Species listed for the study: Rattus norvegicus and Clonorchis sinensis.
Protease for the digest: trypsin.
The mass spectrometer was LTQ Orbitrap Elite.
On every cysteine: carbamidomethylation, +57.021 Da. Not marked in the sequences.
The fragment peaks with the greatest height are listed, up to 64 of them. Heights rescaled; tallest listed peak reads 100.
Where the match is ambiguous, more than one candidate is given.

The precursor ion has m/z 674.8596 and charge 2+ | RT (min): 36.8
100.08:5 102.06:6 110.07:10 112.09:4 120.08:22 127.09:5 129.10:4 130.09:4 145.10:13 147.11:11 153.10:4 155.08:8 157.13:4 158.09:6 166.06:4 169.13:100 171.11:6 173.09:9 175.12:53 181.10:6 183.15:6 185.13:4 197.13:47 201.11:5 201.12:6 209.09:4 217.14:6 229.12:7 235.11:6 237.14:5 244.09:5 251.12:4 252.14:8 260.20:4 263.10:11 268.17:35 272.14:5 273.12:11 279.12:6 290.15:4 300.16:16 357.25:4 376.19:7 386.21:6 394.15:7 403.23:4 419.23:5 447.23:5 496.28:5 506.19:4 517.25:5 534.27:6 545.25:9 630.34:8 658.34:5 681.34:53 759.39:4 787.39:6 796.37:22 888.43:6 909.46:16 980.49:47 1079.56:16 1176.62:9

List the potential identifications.
ATPVALDFMLDR 0.99

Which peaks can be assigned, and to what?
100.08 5 ?
102.06 6 ?
110.07 10 ?
112.09 4 imm(R-17)
120.08 22 imm(F)
127.09 5 ?
129.10 4 ?
130.09 4 ?
145.10 13 a2
147.11 11 ?
153.10 4 ?
155.08 8 b2-18
157.13 4 internal AL-28
158.09 6 y1-17
166.06 4 ?
169.13 100 internal PV-28
171.11 6 internal VA
173.09 9 b2
175.12 53 y1
181.10 6 ?
183.15 6 ?
185.13 4 internal AL
197.13 47 internal PV
201.11 5 ?
201.12 6 internal LD-28
209.09 4 ?
217.14 6 ?
229.12 7 internal LD
235.11 6 internal DF-28
237.14 5 ?
244.09 5 ?
251.12 4 internal FM-28
252.14 8 b3-18
260.20 4 ?
263.10 11 internal DF
268.17 35 internal PVA
272.14 5 y2-18
273.12 11 y2-17
279.12 6 internal FM
290.15 4 y2
300.16 16 internal ALD
357.25 4 ?
376.19 7 internal LDF
386.21 6 y3-17
394.15 7 internal DFM
403.23 4 y3
419.23 5 ?
447.23 5 internal ALDF
496.28 5 internal PVALD
506.19 4 ?
517.25 5 ?
534.27 6 y4
545.25 9 ?
630.34 8 ?
658.34 5 ?
681.34 53 y5
759.39 4 ?
787.39 6 ?
796.37 22 y6
888.43 6 ?
909.46 16 y7
980.49 47 y8
1079.56 16 y9
1176.62 9 y10